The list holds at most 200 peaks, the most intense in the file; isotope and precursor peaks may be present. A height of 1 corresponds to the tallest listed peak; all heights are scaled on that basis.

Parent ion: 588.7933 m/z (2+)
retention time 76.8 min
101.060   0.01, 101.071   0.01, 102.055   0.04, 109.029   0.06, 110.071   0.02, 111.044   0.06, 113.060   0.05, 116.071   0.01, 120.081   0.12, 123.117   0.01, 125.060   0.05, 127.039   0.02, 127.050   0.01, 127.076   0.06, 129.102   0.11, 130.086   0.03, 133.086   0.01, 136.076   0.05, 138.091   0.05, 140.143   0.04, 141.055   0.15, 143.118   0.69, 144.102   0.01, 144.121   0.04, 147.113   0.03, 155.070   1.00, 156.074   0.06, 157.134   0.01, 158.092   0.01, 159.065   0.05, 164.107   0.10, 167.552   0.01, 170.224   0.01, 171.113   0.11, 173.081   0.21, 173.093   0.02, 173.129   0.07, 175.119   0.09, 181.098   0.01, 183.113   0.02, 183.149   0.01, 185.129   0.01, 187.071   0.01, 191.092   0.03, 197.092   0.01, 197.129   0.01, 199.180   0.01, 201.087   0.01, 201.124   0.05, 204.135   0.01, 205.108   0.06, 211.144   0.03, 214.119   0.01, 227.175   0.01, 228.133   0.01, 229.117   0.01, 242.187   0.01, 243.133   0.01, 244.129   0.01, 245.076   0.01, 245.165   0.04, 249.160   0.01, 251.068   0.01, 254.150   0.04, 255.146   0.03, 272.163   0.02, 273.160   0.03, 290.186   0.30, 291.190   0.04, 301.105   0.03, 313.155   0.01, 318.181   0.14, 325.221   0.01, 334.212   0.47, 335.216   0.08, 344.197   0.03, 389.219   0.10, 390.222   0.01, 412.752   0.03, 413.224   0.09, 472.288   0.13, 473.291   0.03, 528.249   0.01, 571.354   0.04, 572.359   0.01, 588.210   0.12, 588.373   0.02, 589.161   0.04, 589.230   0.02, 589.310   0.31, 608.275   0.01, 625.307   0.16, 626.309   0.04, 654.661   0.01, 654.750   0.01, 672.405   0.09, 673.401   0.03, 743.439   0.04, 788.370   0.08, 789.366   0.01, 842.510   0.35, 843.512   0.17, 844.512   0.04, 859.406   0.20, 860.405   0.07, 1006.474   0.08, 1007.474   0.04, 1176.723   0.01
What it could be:
  (+57.02)-LFAYPDTHR | 0.85
Modifications: carbamidomethylation on the N-terminus
Formula: C54H77N15O15
Calculated mass: 1175.5724 Da
Intensity explained: 33%
Bond coverage: 7 of 8
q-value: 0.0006
Residues whose order the peaks leave open: T7-H8
Peak annotations:
143.118 → a1
290.186 → a2
859.406 → y7
625.307 → y5
318.181 → b2
120.081 → immonium F
171.113 → b1
389.219 → b3
413.224 → y3
175.119 → y1
1006.474 → y8
788.370 → y6
860.405 → y7 M+1
136.076 → immonium Y
1007.474 → y8 M+1
291.190 → a2 M+1
144.121 → a1 M+1
626.309 → y5 M+1
110.071 → immonium H
313.155 → y5++
158.092 → y1-NH3
608.275 → y5-NH3
390.222 → b3 M+1
528.249 → y4

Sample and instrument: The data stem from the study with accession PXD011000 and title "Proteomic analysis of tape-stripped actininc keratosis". The origin of the sample is Homo sapiens. Digestion enzyme: trypsin. Tandem mass spectra were obtained on Q Exactive by means of HCD fragmentation.